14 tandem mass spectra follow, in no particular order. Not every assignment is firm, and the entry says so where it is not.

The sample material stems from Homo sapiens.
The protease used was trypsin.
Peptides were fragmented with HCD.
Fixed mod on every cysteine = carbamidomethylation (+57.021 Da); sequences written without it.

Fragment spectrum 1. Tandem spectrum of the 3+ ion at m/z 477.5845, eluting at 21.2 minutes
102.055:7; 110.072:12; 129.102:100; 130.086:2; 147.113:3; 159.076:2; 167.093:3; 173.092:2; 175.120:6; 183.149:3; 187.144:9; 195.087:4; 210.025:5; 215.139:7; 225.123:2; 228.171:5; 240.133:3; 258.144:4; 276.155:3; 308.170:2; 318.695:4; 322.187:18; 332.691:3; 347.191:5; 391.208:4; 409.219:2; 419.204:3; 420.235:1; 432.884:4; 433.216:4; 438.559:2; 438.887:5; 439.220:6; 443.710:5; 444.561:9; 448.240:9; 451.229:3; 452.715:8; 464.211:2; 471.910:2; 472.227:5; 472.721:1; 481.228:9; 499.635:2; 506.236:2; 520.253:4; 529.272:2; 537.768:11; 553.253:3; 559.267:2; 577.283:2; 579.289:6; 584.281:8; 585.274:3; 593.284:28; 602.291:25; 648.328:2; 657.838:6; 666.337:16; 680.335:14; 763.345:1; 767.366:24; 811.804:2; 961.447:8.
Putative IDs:
1) VKELGHSTQQ[+0.9840]FR (strong, 85%)
2) VKELGHSTQ[+0.9840]QFR (very weak, 10%)
PTMs: deamidation on Q10; Explained intensity: 52%; Taxon: Homo sapiens
Fragment assignments for the leading candidate:
* 175.120 = y1
* 322.187 = y2
* 451.229 = y3
* 579.289 = y4
* 680.335 = y5
* 767.366 = y6
* 452.715 = y7++
* 961.447 = y8
* 481.228 = y8++
* 537.768 = y9++
* 602.291 = y10++
* 666.337 = y11++
* 444.561 = y11+++
* 228.171 = b2
* 332.691 = b6++
* 433.216 = y3-H2O
* 443.710 = y7-H2O++
* 593.284 = y10-H2O++
* 471.910 = precursor-NH3+++
* 167.093 = internal GH-CO
* 195.087 = internal GH
* 240.133 = internal KE-H2O
* 258.144 = internal KE
* 308.170 = internal LGH
* 102.055 = immonium E
* 110.072 = immonium H

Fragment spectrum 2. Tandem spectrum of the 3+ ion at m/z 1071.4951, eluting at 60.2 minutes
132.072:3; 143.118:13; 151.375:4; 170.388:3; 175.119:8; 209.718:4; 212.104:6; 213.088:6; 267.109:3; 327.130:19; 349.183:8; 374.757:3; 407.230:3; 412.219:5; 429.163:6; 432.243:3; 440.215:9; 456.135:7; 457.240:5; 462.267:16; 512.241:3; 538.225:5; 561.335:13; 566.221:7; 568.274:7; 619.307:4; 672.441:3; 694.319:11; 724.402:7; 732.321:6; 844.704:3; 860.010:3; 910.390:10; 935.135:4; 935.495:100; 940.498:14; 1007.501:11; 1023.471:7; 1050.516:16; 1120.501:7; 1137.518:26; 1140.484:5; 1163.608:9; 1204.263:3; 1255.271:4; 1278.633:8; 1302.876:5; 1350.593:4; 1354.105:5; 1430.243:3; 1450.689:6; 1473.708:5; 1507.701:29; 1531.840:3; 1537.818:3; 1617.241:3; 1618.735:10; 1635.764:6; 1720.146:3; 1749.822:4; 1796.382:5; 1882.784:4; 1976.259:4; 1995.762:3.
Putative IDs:
1) PSDEHKTDLNPDNLQGGDDLDPNYVLSSR picked at isotope +1 (strong, 85%)
PTMs: none; Explained intensity: 70%; Taxon: Homo sapiens
Fragment assignments:
* 175.119 = y1
* 349.183 = y3
* 462.267 = y4
* 561.335 = y5
* 724.402 = y6
* 935.495 = y8
* 1050.516 = y9
* 1163.608 = y10
* 1278.633 = y11
* 1450.689 = y13
* 1507.701 = y14
* 1635.764 = y15
* 429.163 = b4
* 566.221 = b5
* 694.319 = b6
* 910.390 = b8
* 1023.471 = b9
* 512.241 = b9++
* 1137.518 = b10
* 732.321 = b13++
* 1618.735 = y15-NH3
* 1120.501 = b10-NH3
* 538.225 = a5
* 212.104 = internal NP
* 213.088 = internal PD
* 267.109 = internal EH
* 327.130 = internal NPD
* 440.215 = internal DLNP
* 568.274 = internal PDNLQ

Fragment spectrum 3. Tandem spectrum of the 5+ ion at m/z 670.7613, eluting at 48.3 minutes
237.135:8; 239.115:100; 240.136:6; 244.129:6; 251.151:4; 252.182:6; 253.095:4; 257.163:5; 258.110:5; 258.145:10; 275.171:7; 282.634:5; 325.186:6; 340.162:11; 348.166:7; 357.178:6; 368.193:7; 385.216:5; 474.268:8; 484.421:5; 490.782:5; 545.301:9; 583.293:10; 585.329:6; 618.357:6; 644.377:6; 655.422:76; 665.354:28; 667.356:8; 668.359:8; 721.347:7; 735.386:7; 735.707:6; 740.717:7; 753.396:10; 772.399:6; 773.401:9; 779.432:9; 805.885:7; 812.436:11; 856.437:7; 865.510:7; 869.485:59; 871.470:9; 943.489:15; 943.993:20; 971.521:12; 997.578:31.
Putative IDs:
1) THTVGSVAKVEQVKFDATSMHVKPQVAAQQK (strong, 90%)
PTMs: none; Explained intensity: 60%; Taxon: Homo sapiens
Fragment assignments:
* 275.171 = y2
* 474.268 = y4
* 545.301 = y5
* 644.377 = y6
* 869.485 = y8
* 997.578 = y9
* 812.436 = y15++
* 943.489 = y17++
* 239.115 = b2
* 340.162 = b3
* 583.293 = b6
* 753.396 = b8
* 490.782 = b10++
* 257.163 = y2-H2O
* 258.145 = y2-NH3
* 735.386 = b8-H2O
* 368.193 = b8-H2O++
* 667.356 = precursor-NH3^5
* 237.135 = internal HV
* 244.129 = internal VGS
* 258.110 = internal EQ
* 325.186 = internal PQV
* 357.178 = internal VEQ
* 943.993 = y17++ isotope

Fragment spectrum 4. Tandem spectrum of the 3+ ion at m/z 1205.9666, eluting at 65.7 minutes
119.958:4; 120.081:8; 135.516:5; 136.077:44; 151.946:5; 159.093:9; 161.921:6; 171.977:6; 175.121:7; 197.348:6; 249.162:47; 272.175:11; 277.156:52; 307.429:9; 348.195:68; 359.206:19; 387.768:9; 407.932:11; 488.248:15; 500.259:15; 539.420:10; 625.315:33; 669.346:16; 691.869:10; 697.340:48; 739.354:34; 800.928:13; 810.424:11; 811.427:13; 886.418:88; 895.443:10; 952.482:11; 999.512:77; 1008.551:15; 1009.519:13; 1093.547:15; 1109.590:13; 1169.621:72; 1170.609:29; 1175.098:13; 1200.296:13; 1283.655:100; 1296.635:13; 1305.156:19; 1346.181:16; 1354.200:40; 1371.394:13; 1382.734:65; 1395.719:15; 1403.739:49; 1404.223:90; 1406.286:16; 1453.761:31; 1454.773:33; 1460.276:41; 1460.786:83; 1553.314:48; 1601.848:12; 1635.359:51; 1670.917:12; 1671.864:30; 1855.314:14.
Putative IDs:
1) LYAYWIVVNFREAYNLFAVNGILFNHESPR (very strong, 99%)
PTMs: none; Explained intensity: 71%; Taxon: Homo sapiens
Fragment assignments:
* 175.121 = y1
* 272.175 = y2
* 359.206 = y3
* 488.248 = y4
* 625.315 = y5
* 739.354 = y6
* 886.418 = y7
* 999.512 = y8
* 500.259 = y8++
* 1169.621 = y10
* 1283.655 = y11
* 1382.734 = y12
* 691.869 = y12++
* 1453.761 = y13
* 800.928 = y14++
* 1354.200 = y23++
* 1403.739 = y24++
* 1460.276 = y25++
* 1553.314 = y26++
* 277.156 = b2
* 348.195 = b3
* 697.340 = b5
* 810.424 = b6
* 1008.551 = b8
* 249.162 = a2
* 669.346 = a5
* 1200.296 = precursor-NH3+++
* 120.081 = immonium F
* 136.077 = immonium Y
* 159.093 = immonium W
* 1454.773 = y13 isotope
* 1460.786 = y25++ isotope

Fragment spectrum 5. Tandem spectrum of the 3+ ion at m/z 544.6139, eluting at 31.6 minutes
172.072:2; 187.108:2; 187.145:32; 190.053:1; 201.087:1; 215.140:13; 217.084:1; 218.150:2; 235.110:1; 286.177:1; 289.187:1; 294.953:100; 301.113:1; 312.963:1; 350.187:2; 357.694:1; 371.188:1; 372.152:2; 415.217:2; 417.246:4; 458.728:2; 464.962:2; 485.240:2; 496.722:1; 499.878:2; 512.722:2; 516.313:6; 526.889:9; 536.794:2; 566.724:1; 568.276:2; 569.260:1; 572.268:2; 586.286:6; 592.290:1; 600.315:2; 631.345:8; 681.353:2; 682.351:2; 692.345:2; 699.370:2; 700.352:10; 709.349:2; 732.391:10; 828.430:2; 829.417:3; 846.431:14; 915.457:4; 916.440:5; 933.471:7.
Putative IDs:
1) TIAQ[+0.9840]GNLSNTDVQAAK (strong, 90%)
2) TIAQGN[+0.9840]LSNTDVQAAK (very weak, 10%)
PTMs: deamidation on Q4; Explained intensity: 53%; Taxon: Homo sapiens
Fragment assignments for the leading candidate:
* 218.150 = y2
* 289.187 = y3
* 417.246 = y4
* 516.313 = y5
* 631.345 = y6
* 732.391 = y7
* 846.431 = y8
* 933.471 = y9
* 709.349 = y14++
* 215.140 = b2
* 286.177 = b3
* 415.217 = b4
* 586.286 = b6
* 699.370 = b7
* 357.694 = y7-H2O++
* 828.430 = y8-H2O
* 829.417 = y8-NH3
* 915.457 = y9-H2O
* 916.440 = y9-NH3
* 458.728 = y9-NH3++
* 600.315 = y12-H2O++
* 700.352 = y14-H2O++
* 568.276 = b6-H2O
* 569.260 = b6-NH3
* 681.353 = b7-H2O
* 682.351 = b7-NH3
* 187.145 = a2
* 172.072 = internal GN
* 201.087 = internal AQ[+0.9840]
* 217.084 = internal TD
* 301.113 = internal Q[+0.9840]GN
* 372.152 = internal AQ[+0.9840]GN

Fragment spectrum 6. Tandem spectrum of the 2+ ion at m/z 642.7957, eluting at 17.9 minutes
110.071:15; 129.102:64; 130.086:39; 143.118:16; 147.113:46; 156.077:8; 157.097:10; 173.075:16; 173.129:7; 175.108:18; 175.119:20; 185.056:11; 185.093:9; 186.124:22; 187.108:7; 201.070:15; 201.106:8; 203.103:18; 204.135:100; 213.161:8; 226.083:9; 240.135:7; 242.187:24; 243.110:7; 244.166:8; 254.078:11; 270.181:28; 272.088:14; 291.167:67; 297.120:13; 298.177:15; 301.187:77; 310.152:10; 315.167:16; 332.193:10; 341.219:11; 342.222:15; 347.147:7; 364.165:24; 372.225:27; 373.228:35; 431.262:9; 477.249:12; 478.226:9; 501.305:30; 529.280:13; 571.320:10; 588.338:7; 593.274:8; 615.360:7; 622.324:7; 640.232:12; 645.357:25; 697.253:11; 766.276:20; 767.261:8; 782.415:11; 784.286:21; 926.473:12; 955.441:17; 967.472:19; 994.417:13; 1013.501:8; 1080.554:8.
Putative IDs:
1) [+42.0106]-DNSGSHGSPISGK (very strong, 99%)
PTMs: acetylation on the N-terminus; Explained intensity: 50%; Taxon: Homo sapiens
Fragment assignments:
* 147.113 = y1
* 204.135 = y2
* 291.167 = y3
* 501.305 = y5
* 588.338 = y6
* 645.357 = y7
* 782.415 = y8
* 926.473 = y10
* 1013.501 = y11
* 272.088 = b2
* 640.232 = b6
* 697.253 = b7
* 784.286 = b8
* 994.417 = b10
* 129.102 = y1-H2O
* 130.086 = y1-NH3
* 186.124 = y2-H2O
* 187.108 = y2-NH3
* 254.078 = b2-H2O
* 766.276 = b8-H2O
* 767.261 = b8-NH3
* 157.097 = internal SP-CO
* 185.093 = internal SP
* 298.177 = internal SPI
* 110.071 = immonium H

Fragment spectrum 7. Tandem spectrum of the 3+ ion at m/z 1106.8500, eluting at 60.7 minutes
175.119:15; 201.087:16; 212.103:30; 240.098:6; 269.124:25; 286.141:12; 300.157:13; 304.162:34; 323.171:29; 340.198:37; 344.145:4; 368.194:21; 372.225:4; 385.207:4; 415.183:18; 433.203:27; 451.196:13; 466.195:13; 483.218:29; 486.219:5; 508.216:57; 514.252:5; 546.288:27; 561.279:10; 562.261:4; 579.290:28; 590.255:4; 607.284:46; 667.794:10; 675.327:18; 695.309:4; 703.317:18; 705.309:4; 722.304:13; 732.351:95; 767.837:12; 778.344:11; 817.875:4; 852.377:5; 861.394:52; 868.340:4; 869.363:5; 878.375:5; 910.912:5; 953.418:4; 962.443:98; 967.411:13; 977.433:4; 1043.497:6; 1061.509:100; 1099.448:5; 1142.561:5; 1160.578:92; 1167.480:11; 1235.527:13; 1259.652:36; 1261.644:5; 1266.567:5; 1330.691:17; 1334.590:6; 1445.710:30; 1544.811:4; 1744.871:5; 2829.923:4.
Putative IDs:
1) QQPNGVDFTMVEEVAEVDAVVVTEGELEER (strong, 90%)
PTMs: none; Explained intensity: 76%; Taxon: Homo sapiens
Fragment assignments:
* 175.119 = y1
* 304.162 = y2
* 433.203 = y3
* 546.288 = y4
* 675.327 = y5
* 732.351 = y6
* 861.394 = y7
* 962.443 = y8
* 1061.509 = y9
* 1160.578 = y10
* 1259.652 = y11
* 1330.691 = y12
* 1445.710 = y13
* 1744.871 = y16
* 1043.497 = y9-H2O
* 1142.561 = y10-H2O
* 240.098 = b2-NH3
* 451.196 = b4-NH3
* 508.216 = b5-NH3
* 607.284 = b6-NH3
* 722.304 = b7-NH3
* 201.087 = internal AE
* 212.103 = internal PN
* 269.124 = internal PNG
* 286.141 = internal VDA
* 300.157 = internal EVA
* 344.145 = internal EVD
* 368.194 = internal PNGV
* 385.207 = internal VDAV
* 415.183 = internal AEVD
* 483.218 = internal PNGVD

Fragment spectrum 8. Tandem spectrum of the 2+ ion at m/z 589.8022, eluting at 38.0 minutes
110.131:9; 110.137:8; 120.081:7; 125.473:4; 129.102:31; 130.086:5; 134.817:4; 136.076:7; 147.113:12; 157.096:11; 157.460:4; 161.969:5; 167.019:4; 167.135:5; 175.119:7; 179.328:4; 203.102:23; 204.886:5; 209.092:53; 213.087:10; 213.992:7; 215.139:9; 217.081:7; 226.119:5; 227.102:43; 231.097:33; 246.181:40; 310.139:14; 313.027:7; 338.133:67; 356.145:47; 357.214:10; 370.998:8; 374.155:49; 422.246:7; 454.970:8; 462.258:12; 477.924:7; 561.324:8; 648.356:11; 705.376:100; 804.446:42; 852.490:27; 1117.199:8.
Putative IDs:
1) [+43.0058]-TTEVGSVSEVK (strong, 90%)
PTMs: carbamylation on the N-terminus; Explained intensity: 34%; Taxon: Homo sapiens
Fragment assignments:
* 147.113 = y1
* 246.181 = y2
* 462.258 = y4
* 561.324 = y5
* 648.356 = y6
* 705.376 = y7
* 804.446 = y8
* 129.102 = y1-H2O
* 130.086 = y1-NH3
* 357.214 = y3-H2O

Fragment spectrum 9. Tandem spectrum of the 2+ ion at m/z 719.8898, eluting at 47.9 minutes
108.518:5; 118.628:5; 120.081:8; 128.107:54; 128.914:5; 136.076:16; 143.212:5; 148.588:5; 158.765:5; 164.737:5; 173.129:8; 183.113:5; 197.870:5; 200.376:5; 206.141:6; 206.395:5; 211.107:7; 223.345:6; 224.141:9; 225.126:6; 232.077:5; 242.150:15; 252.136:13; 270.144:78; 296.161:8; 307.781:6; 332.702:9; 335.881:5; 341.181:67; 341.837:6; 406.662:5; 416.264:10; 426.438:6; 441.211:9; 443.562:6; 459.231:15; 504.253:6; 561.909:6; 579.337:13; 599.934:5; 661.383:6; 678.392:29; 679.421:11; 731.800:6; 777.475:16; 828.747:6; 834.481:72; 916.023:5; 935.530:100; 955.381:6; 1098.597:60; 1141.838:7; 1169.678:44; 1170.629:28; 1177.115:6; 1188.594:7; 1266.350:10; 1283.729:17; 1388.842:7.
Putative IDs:
1) [+42.0106]-LNAYTGVVYLQR (very strong, 99%)
PTMs: acetylation on the N-terminus; Explained intensity: 57%; Taxon: Homo sapiens
Fragment assignments:
* 416.264 = y3
* 678.392 = y5
* 834.481 = y7
* 935.530 = y8
* 1098.597 = y9
* 270.144 = b2
* 341.181 = b3
* 252.136 = b2-H2O
* 128.107 = a1
* 242.150 = a2
* 136.076 = immonium Y

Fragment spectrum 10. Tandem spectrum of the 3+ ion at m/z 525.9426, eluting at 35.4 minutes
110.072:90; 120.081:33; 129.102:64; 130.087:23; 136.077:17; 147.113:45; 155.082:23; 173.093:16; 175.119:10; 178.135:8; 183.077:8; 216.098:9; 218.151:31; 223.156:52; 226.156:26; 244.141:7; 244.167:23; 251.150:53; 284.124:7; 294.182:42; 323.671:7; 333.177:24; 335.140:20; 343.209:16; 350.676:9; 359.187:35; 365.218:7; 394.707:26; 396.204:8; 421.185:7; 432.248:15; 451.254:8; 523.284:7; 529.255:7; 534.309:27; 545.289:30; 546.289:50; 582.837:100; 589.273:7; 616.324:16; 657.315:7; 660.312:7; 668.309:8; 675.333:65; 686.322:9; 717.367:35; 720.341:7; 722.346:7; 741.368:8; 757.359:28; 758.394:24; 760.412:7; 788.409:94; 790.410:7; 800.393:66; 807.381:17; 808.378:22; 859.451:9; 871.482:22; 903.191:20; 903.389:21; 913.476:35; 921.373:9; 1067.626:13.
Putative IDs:
1) KPHGPEAALENVDAK (very strong, 99%)
PTMs: none; Explained intensity: 48%; Taxon: Homo sapiens
Fragment assignments:
* 147.113 = y1
* 218.151 = y2
* 333.177 = y3
* 432.248 = y4
* 546.289 = y5
* 675.333 = y6
* 859.451 = y8
* 226.156 = b2
* 323.671 = b6++
* 717.367 = b7
* 359.187 = b7++
* 788.409 = b8
* 394.707 = b8++
* 451.254 = b9++
* 129.102 = y1-H2O
* 130.087 = y1-NH3
* 529.255 = y5-NH3
* 657.315 = y6-H2O
* 913.476 = y9-NH3
* 350.676 = b7-NH3++
* 760.412 = a8
* 155.082 = internal GP
* 284.124 = internal GPE
* 421.185 = internal HGPE
* 589.273 = internal PHGPEA
* 110.072 = immonium H

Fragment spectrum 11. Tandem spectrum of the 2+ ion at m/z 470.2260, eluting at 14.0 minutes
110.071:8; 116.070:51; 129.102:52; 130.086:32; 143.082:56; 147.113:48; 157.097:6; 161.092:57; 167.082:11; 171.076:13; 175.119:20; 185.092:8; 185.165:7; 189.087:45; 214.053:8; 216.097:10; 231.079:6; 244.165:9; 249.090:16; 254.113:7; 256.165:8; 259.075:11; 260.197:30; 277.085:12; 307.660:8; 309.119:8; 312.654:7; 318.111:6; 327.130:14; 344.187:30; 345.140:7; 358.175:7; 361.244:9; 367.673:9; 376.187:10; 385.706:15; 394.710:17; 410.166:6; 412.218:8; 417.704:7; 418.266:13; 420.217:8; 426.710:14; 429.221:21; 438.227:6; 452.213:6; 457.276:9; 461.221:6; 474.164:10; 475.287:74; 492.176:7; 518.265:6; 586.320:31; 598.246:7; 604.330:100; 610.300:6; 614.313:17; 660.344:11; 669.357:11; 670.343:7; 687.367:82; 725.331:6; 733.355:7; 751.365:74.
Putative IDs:
1) STM[+15.9949]EGGTLK (very strong, 99%)
PTMs: oxidation on M3; Explained intensity: 68%; Taxon: Homo sapiens
Fragment assignments:
* 147.113 = y1
* 260.197 = y2
* 361.244 = y3
* 418.266 = y4
* 475.287 = y5
* 604.330 = y6
* 751.365 = y7
* 376.187 = y7++
* 426.710 = y8++
* 189.087 = b2
* 129.102 = y1-H2O
* 130.086 = y1-NH3
* 457.276 = y5-H2O
* 586.320 = y6-H2O
* 687.367 = y7-CH4SO
* 733.355 = y7-H2O
* 344.187 = y7-CH4SO++
* 367.673 = y7-NH3++
* 394.710 = y8-CH4SO++
* 417.704 = y8-H2O++
* 171.076 = b2-H2O
* 318.111 = b3-H2O
* 161.092 = a2
* 438.227 = precursor-CH4SO++
* 461.221 = precursor-H2O++
* 216.097 = internal GGT
* 231.079 = internal TM[+15.9949]-H2O
* 249.090 = internal TM[+15.9949]
* 259.075 = internal M[+15.9949]E-H2O
* 277.085 = internal M[+15.9949]E
* 345.140 = internal EGGT

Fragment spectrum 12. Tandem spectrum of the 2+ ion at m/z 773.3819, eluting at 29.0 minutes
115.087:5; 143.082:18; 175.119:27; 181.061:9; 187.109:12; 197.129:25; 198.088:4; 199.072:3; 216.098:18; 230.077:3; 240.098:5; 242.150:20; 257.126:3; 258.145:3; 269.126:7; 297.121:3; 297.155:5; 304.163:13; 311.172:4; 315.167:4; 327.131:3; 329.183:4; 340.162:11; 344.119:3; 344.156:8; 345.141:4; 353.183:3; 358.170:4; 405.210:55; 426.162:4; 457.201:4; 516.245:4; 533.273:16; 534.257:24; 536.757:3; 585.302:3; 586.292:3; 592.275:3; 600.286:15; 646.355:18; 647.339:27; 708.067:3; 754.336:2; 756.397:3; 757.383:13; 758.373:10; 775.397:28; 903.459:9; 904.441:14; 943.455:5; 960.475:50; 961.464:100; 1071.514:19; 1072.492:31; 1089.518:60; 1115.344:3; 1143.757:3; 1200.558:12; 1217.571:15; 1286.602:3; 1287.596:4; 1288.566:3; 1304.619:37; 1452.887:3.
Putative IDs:
1) AAVSQQGEQLQ[+0.9840]TER (moderate, 75%)
2) AAVSQQGEQ[+0.9840]LQTER (very weak, 20%)
Taxon: Homo sapiens
Fragment assignments for the leading candidate:
* 175.119 = y1
* 304.163 = y2
* 405.210 = y3
* 534.257 = y4
* 647.339 = y5
* 775.397 = y6
* 904.441 = y7
* 961.464 = y8
* 1089.518 = y9
* 1217.571 = y10
* 1304.619 = y11
* 143.082 = b2
* 242.150 = b3
* 329.183 = b4
* 585.302 = b6
* 516.245 = y4-H2O
* 757.383 = y6-H2O
* 758.373 = y6-NH3
* 943.455 = y8-H2O
* 1071.514 = y9-H2O
* 1072.492 = y9-NH3
* 536.757 = y9-NH3++
* 1200.558 = y10-NH3
* 600.286 = y10-H2O++
* 1286.602 = y11-H2O
* 1287.596 = y11-NH3
* 311.172 = b4-H2O
* 754.336 = b8-NH3
* 115.087 = a2
* 187.109 = internal VS
* 198.088 = internal SQ-H2O
* 216.098 = internal SQ
* 257.126 = internal QQ
* 258.145 = internal AVS
* 297.155 = internal VSQ-H2O
* 315.167 = internal VSQ
* 344.156 = internal SQQ

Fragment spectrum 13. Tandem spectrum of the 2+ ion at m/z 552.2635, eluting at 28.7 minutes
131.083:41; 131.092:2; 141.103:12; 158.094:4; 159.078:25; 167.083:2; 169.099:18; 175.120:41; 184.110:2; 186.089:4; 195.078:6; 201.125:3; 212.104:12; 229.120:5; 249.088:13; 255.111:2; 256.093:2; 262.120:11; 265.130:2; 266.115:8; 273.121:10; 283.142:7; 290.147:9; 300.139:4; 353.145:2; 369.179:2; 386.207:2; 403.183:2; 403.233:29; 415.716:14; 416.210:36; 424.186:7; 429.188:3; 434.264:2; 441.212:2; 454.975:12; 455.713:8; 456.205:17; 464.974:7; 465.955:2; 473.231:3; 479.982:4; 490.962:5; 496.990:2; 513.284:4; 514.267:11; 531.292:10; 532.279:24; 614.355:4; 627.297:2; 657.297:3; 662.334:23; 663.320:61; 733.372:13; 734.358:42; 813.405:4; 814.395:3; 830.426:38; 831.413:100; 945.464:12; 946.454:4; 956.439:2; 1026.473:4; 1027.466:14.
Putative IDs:
1) SANPAMQ[+0.9840]LDR (strong, 90%)
2) SAN[+0.9840]PAMQLDR (very weak, 5%)
PTMs: deamidation on Q7; Explained intensity: 70%; Taxon: Homo sapiens
Fragment assignments for the leading candidate:
* 175.120 = y1
* 290.147 = y2
* 403.233 = y3
* 532.279 = y4
* 663.320 = y5
* 734.358 = y6
* 831.413 = y7
* 416.210 = y7++
* 945.464 = y8
* 473.231 = y8++
* 159.078 = b2
* 273.121 = b3
* 441.212 = b5
* 814.395 = b8
* 158.094 = y1-NH3
* 386.207 = y3-NH3
* 514.267 = y4-H2O
* 813.405 = y7-H2O
* 255.111 = b3-H2O
* 256.093 = b3-NH3
* 353.145 = b4-NH3
* 424.186 = b5-NH3
* 131.083 = a2
* 141.103 = internal PA-CO
* 169.099 = internal PA
* 184.110 = internal NP-CO
* 186.089 = internal AN
* 201.125 = internal LD-CO
* 212.104 = internal NP
* 229.120 = internal LD
* 283.142 = internal ANP
* 300.139 = internal PAM
* 429.188 = internal PAMQ[+0.9840]
* 657.297 = internal PAMQ[+0.9840]LD

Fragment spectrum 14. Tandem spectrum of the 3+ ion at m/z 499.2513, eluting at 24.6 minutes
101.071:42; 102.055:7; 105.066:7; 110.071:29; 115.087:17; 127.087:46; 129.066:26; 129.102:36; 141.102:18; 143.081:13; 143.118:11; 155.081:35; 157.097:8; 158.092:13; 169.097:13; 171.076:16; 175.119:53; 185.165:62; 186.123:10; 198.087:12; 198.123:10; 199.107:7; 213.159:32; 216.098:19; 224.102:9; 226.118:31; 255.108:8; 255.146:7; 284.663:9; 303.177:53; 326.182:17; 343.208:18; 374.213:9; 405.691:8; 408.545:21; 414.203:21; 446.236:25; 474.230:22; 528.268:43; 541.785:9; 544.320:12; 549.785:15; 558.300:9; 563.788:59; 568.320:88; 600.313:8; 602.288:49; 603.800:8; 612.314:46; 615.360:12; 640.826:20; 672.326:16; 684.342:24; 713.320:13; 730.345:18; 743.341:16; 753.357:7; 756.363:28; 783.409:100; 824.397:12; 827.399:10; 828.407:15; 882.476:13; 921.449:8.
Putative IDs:
1) GASGPAGVRGPNGDAGR (very strong, 99%)
PTMs: none; Explained intensity: 32%; Taxon: Homo sapiens
Fragment assignments:
* 175.119 = y1
* 303.177 = y3
* 743.341 = y8
* 528.268 = y11++
* 563.788 = y12++
* 612.314 = y13++
* 640.826 = y14++
* 684.342 = y15++
* 129.066 = b2
* 216.098 = b3
* 158.092 = y1-NH3
* 603.800 = y13-NH3++
* 198.087 = b3-H2O
* 255.108 = b4-H2O
* 101.071 = a2
* 226.118 = internal GPA